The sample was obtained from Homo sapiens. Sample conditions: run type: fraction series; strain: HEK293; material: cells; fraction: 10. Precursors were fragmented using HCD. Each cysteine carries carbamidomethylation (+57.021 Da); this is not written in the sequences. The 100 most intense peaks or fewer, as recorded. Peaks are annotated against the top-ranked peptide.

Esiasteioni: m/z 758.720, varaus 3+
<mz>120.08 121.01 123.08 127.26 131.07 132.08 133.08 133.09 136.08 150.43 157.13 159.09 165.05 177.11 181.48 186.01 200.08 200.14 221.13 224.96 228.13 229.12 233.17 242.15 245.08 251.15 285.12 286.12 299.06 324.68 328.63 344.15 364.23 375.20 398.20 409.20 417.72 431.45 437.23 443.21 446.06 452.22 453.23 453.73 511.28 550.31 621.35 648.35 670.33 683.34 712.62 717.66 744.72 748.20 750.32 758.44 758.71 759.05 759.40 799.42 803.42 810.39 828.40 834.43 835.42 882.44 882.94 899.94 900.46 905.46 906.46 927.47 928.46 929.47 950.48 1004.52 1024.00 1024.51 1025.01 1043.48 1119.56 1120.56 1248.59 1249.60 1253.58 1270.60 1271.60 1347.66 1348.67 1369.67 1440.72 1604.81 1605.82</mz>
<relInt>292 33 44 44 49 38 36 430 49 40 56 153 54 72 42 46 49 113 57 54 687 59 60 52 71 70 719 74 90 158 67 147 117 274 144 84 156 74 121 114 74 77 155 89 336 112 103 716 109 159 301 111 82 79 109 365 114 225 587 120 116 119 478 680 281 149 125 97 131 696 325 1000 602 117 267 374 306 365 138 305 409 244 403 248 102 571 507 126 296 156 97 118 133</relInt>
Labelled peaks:
y2 +HE	285.12
y3 +L	398.20
y4 +L	511.28
y5 +H	648.35
y5 2+	324.68
y6 +W	834.43
y6 2+	417.72
y7 +A	905.46
y7 2+	453.23
y8 +V	1004.52
y9 +D	1119.56
y10 +E	1248.59
y11 +V	1347.66
y14 +SAV	1604.81
y16 2+ +GH	899.94
y17 2+ +T	950.48
y18 2+ +F	1024.00
b2 +[Carbamyl]-AI	228.13
b3 +F	375.20
b6 +TGH	670.33
b8 +SA	828.40
b9 +V	927.47
b12 +VED	1270.60
b13 +V	1369.67
b14 +A	1440.72
b16 2+ +WH	882.44
b8-H2O	810.39
a2	200.14
internal VE	229.12
internal ED	245.08
internal HL	251.15
internal VED	344.15
internal HLL	364.23
internal WHL	437.23
internal FTGH	443.21
internal WHLL	550.31
imm(F)	120.08
imm(W)	159.09
y2 13C	286.12
y7 2+ 13C	453.73
y6 13C	835.42
b16 2+ 13C	882.94
b9 13C	928.46
b9 13C2	929.47
y18 2+ 13C	1024.51
y18 2+ 13C2	1025.01
y9 13C	1120.56
y10 13C	1249.60
b12 13C	1271.60
y14 13C	1605.82
Top hit: [Carbamyl]-AIFTGHSAVVEDVAWHLLHE
Estimated confidence: 0.99
Runners-up: -
Mods: carbamylation on the N-terminus; Chemical formula: C104H152N28O30; Monoisotopic mass: 2273.1229 Da; Taxon: Homo sapiens; Measured neutral mass: 2273.138 Da; Order not shown by the fragments: A1-I2, G5-H6, S7-A8, H19-E20